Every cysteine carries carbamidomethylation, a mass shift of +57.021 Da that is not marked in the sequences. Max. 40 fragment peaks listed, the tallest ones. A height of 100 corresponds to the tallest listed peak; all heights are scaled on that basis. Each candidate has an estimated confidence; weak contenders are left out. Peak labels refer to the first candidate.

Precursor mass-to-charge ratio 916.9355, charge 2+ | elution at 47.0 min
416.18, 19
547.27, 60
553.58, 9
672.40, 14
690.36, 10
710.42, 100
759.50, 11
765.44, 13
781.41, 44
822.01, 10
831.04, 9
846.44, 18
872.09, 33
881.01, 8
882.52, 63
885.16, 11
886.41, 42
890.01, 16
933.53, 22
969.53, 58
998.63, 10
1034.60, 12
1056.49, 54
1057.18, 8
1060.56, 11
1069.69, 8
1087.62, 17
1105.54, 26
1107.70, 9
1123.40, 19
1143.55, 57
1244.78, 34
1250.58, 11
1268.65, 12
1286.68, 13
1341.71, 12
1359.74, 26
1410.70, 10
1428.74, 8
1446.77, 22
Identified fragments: 416.18 is y3+, 547.27 is y4+, 672.40 is b7-H2O+, 690.36 is b7+, 710.42 is y5+, 759.50 is b8-H2O+, 765.44 is y14-H2O++, 781.41 is y6+, 822.01 is y15-H2O++, 831.04 is y15++, 846.44 is b9-H2O+, 882.52 is y7+, 933.53 is b10-H2O+, 969.53 is y8+, 1034.60 is b11-H2O+, 1056.49 is y9+, 1105.54 is b12-H2O+, 1123.40 is b12+, 1143.55 is y10+, 1244.78 is y11+, 1268.65 is b13-H2O+, 1286.68 is b13+, 1341.71 is y12-H2O+, 1359.74 is y12+, 1428.74 is y13-H2O+, 1446.77 is y13+
Peptide matches:
* ATLTSDTSSSTAYMQLR, probability 99%
Share of listed intensity explained: 79%
Cleavages seen: 12 of 16
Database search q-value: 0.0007
From protein: Igh protein (Igh, Q569W9)
Neutral mass: 1831.856 Da
Order taken from the database: A1-T2, L3-T4, Q15-R17

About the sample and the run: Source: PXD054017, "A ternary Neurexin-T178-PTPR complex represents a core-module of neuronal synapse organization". The study covers Mus musculus and Rattus norvegicus. Sample conditions: material: brain membrane fraction; genotype: HA-NLGN1 knock-in; treatment: affinity purification with anti-HA-NLGN1; method: Orbitrap Elite, CID top10. Proteins were digested with trypsin. Ion dissociation was performed by CID. Fragment m/z values are accurate only to about 0.5.